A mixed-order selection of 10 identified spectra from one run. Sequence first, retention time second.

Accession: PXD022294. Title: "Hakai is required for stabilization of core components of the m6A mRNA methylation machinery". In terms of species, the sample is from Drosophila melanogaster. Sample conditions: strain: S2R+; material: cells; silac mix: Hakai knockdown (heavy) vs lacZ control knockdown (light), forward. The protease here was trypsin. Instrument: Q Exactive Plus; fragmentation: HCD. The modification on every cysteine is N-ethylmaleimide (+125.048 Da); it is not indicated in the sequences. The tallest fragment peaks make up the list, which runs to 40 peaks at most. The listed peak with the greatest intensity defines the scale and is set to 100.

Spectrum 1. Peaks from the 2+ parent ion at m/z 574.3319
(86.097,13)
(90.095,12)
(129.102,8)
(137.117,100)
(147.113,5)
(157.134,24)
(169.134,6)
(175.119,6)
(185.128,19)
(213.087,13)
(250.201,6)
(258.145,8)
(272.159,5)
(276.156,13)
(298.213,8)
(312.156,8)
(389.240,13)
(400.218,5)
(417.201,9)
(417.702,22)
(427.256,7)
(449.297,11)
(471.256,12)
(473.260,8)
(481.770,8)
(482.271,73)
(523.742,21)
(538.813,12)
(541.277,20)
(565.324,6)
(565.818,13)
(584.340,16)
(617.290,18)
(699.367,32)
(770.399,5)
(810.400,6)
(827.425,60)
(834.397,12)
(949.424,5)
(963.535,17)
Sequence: ALK(+8)QDLAQSR(+10) (very high)
Marked peaks: Imm-L/I at 86.10, a2 at 157.13, b2 at 185.13, int LK(+8) at 250.20, y2 at 272.16, y3 at 400.22, b4 at 449.30, y4 at 471.26, b9²⁺ at 482.27, y9²⁺ at 538.81, precursor-H2O²⁺ at 565.32, precursor-NH3²⁺ at 565.82, y5 at 584.34, y6 at 699.37, y7-NH3 at 810.40, y7 at 827.43, b9 at 963.54
Elution time: 21.5 minutes

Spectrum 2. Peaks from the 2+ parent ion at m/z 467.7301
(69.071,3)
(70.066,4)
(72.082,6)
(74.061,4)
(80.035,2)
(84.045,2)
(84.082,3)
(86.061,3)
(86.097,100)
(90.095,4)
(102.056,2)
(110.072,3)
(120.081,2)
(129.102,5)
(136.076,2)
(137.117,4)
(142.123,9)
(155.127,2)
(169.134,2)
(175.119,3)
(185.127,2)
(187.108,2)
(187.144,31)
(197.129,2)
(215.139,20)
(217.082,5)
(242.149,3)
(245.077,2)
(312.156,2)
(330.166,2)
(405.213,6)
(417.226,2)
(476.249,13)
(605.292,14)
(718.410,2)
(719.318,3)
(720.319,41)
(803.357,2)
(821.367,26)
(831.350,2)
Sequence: ITDEAYGR(+10) (very high)
Marked peaks: Imm-T at 74.06, Imm-E-H2O at 84.05, Imm-L/I at 86.10, Imm-E at 102.06, Imm-Y at 136.08, y1 at 185.13, a2 at 187.14, b2-H2O at 197.13, b2 at 215.14, int TD at 217.08, y2 at 242.15, int DE at 245.08, b3-H2O at 312.16, b3 at 330.17, y3 at 405.21, y4 at 476.25, y5 at 605.29, y6 at 720.32, y7-H2O at 803.36, y7 at 821.37
Elution time: 23.9 minutes

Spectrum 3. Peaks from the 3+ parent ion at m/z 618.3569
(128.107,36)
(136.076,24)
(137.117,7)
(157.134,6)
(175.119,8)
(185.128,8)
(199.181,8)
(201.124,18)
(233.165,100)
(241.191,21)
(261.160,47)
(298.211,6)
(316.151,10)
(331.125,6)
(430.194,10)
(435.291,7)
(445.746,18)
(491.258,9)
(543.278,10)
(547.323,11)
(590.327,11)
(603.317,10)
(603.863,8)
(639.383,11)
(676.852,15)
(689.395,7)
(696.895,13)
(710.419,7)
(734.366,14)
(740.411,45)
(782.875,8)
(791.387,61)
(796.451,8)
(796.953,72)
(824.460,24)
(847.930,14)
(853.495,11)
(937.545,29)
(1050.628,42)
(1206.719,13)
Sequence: FLLSDAGVLLNFQGSK(+8)K(+8) (very high)
Marked peaks: y1-H2O at 137.12, int LS at 201.12, a2 at 233.17, b2 at 261.16, int LSD at 316.15, int SDAG at 331.13, y4 at 435.29, y11²⁺ at 603.86, y12²⁺ at 639.38, y13²⁺ at 696.90, y6 at 710.42, y14²⁺ at 740.41, y15²⁺ at 796.95, y7 at 824.46, y16²⁺ at 853.50, y8 at 937.55, y9 at 1050.63, y11 at 1206.72
Elution time: 135.9 minutes

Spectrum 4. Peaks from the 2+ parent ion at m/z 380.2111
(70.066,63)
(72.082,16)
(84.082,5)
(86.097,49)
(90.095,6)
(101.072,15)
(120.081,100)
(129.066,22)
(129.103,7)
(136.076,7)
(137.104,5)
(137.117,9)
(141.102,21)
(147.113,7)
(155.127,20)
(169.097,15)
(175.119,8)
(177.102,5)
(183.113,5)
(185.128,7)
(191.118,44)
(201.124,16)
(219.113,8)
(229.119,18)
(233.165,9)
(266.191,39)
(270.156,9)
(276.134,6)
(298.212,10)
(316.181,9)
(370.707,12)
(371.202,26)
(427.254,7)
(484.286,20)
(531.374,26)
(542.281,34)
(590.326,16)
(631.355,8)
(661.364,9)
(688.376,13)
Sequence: AGFLTDK(+8) (very high)
Marked peaks: Imm-L/I at 86.10, a2 at 101.07, Imm-F at 120.08, b2 at 129.07, y1-H2O at 137.12, y1 at 155.13, y2 at 270.16, b3 at 276.13, y5²⁺ at 316.18, y3 at 371.20, y4 at 484.29, y5 at 631.36, y6 at 688.38
Elution time: 39.3 minutes

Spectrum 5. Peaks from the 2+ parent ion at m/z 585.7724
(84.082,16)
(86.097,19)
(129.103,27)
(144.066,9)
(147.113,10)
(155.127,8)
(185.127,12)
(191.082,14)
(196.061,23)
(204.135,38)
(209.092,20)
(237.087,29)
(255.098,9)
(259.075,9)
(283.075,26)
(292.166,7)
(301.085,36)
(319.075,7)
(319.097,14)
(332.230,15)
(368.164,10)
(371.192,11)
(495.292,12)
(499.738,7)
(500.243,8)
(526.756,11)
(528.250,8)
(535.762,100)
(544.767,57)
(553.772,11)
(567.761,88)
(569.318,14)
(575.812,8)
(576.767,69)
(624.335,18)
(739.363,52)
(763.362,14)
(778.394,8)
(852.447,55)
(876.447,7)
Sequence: (ac)-EM(ox)IDEYKGK (high)
Marked peaks: Imm-K-NH3 at 84.08, Imm-L/I at 86.10, y1-H2O at 129.10, a1 at 144.07, y1 at 147.11, y2 at 204.14, b2-CH4SO at 255.10, b2-H2O at 301.09, b2 at 319.10, y3 at 332.23, y4 at 495.29, y8²⁺ at 500.24, precursor-CH4SO²⁺ at 553.77, precursor-H2O²⁺ at 576.77, y5 at 624.34, y6 at 739.36, y7 at 852.45
Elution time: 34.5 minutes

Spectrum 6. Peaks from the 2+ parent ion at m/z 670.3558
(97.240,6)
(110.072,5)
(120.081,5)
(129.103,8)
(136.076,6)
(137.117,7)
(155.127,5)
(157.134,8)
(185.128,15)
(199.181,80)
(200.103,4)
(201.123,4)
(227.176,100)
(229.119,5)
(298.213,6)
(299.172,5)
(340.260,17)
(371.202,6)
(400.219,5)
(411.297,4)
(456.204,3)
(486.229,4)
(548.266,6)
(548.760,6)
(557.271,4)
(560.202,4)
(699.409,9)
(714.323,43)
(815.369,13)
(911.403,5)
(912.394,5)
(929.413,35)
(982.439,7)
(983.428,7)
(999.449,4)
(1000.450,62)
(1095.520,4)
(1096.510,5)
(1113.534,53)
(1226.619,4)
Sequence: ILIANTPMDTDK(+8) (very high)
Marked peaks: y1-H2O at 137.12, y1 at 155.13, int IA-CO at 157.13, int IA at 185.13, a2 at 199.18, b2 at 227.18, int LIA at 298.21, int IAN at 299.17, b3 at 340.26, y3 at 371.20, int IANT at 400.22, b4 at 411.30, y8-H2O²⁺ at 456.20, y4 at 486.23, y10-H2O²⁺ at 548.27, y10-NH3²⁺ at 548.76, y10²⁺ at 557.27, int PMDTD at 560.20, y6 at 714.32, y7 at 815.37, y8-H2O at 911.40, y8-NH3 at 912.39, y8 at 929.41, y9-H2O at 982.44, y9-NH3 at 983.43, y9 at 1000.45, y10-H2O at 1095.52, y10-NH3 at 1096.51, y10 at 1113.53, y11 at 1226.62
Elution time: 75.3 minutes

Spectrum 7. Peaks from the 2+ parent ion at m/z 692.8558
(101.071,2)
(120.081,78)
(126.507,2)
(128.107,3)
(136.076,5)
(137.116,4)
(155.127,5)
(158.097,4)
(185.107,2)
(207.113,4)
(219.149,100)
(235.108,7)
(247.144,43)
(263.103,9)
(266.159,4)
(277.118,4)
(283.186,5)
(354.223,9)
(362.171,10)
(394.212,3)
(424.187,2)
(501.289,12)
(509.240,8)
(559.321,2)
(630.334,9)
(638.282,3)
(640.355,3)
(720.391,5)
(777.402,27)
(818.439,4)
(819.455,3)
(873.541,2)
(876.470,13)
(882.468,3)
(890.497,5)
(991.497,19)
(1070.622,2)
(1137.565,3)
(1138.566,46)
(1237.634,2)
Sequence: FVFDVFEFAQK(+8) (very high)
Marked peaks: Imm-Q at 101.07, Imm-F at 120.08, y1-H2O at 137.12, y1 at 155.13, a2 at 219.15, int FD-CO at 235.11, b2 at 247.14, int FD at 263.10, y2-NH3 at 266.16, int FE at 277.12, y2 at 283.19, y3 at 354.22, int VFD at 362.17, b3 at 394.21, int FEF at 424.19, y4 at 501.29, b4 at 509.24, y5 at 630.33, y6 at 777.40, y7 at 876.47, y8 at 991.50, y9 at 1138.57, y10 at 1237.63
Elution time: 151.4 minutes

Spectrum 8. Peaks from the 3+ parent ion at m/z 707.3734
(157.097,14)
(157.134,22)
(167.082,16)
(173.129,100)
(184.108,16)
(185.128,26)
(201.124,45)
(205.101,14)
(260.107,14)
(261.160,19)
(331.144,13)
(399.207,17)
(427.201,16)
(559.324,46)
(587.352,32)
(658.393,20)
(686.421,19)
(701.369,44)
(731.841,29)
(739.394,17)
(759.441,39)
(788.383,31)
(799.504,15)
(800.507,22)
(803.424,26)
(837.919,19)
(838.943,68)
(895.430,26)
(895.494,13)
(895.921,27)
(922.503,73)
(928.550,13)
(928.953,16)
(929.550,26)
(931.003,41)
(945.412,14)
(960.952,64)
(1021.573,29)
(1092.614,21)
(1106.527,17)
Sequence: QMAIAADFDK(+8)VYTVGAVFR(+10) (very high)
Marked peaks: int VG at 157.10, int TV-CO at 173.13, y1 at 185.13, int TV at 201.12, b2 at 260.11, b3 at 331.14, b4-NH3 at 427.20, y5 at 559.32, y6 at 658.39, precursor-H2O³⁺ at 701.37, y7 at 759.44, y14²⁺ at 803.42, y15²⁺ at 838.94, y8 at 922.50, y17²⁺ at 931.00, b9-H2O at 945.41, y9 at 1021.57
Elution time: 142.6 minutes

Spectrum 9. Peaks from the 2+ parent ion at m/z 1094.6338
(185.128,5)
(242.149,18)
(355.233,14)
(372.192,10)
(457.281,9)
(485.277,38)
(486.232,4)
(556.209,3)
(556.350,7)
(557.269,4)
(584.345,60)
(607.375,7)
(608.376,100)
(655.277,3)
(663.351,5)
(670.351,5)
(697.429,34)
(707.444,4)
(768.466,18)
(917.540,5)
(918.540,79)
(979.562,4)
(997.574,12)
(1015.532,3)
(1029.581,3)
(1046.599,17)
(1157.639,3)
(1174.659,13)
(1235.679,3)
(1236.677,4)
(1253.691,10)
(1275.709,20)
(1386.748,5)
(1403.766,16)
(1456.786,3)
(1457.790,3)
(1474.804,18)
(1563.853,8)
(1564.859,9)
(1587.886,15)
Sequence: QLFLVLAQTQQPNVPGVLGR(+10) (very high)
Marked peaks: y1 at 185.13, b2 at 242.15, y3 at 355.23, b3-NH3 at 372.19, b4-NH3 at 485.28, int QTQQ at 486.23, b5-NH3 at 584.35, y6 at 608.38, b6-NH3 at 697.43, y7 at 707.44, b7-NH3 at 768.47, y9 at 918.54, b9-NH3 at 997.57, y10-NH3 at 1029.58, y10 at 1046.60, y11-NH3 at 1157.64, y11 at 1174.66, b11-NH3 at 1253.69, y12 at 1275.71, y13-NH3 at 1386.75, y13 at 1403.77, y14-H2O at 1456.79, y14-H2O isotope at 1457.79, y14 at 1474.80, b14-NH3 at 1563.85, b14-NH3 isotope at 1564.86, y15 at 1587.89
Elution time: 155.5 minutes

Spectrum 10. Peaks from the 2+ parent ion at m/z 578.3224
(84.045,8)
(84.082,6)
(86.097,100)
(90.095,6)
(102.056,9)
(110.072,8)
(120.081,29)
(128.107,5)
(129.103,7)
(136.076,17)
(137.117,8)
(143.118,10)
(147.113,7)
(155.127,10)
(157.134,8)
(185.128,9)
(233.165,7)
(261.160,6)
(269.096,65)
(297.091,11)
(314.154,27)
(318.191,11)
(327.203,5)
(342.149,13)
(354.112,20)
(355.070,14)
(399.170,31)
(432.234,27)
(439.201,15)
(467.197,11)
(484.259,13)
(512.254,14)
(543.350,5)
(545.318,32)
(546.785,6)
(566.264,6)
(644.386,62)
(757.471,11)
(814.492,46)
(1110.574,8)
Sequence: CLGIVINYK(+8) (very high)
Marked peaks: Imm-L/I at 86.10, Imm-Y at 136.08, y1-H2O at 137.12, y1 at 155.13, a2 at 314.15, y2 at 318.19, int VIN at 327.20, b2 at 342.15, b3 at 399.17, y3 at 432.23, a4 at 484.26, b4 at 512.25, y4 at 545.32, y5 at 644.39, y6 at 757.47, y7 at 814.49
Elution time: 144.4 minutes